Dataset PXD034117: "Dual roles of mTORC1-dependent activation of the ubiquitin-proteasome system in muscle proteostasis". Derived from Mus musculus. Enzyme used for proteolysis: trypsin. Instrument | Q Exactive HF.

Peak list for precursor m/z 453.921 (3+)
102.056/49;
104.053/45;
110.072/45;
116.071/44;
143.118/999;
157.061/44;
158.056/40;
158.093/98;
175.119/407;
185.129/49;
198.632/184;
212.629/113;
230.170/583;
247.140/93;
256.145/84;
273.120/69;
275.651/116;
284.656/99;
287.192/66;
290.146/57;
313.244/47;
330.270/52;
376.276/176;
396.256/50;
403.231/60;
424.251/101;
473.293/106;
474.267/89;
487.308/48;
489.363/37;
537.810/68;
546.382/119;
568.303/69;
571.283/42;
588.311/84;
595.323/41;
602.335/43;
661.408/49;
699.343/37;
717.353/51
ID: (tmt)-GHSGMDGLK(tmt) - secure
Modified residues: a TMT 6/10/11-plex tag on the N-terminus and a TMT 6/10/11-plex tag on K9
Molecular formula: C52[13C]8H100N14[15N]2O17S
Explained intensity: 40%
Backbone bonds with an ion: 8 of 8
Species: Mus musculus
Observed mass: 1358.741 Da
Peak labels:
230.170: tag ion
376.276: y1
546.382: y3
275.651: b4-H2O 2+
212.629: b2 2+
424.251: b2
284.656: b4 2+
247.140: b3-H2O 2+
256.145: b3 2+
568.303: b4
287.192: b1
396.256: a2
661.408: y4
110.072: H immonium
104.053: M immonium
489.363: y2
699.343: b5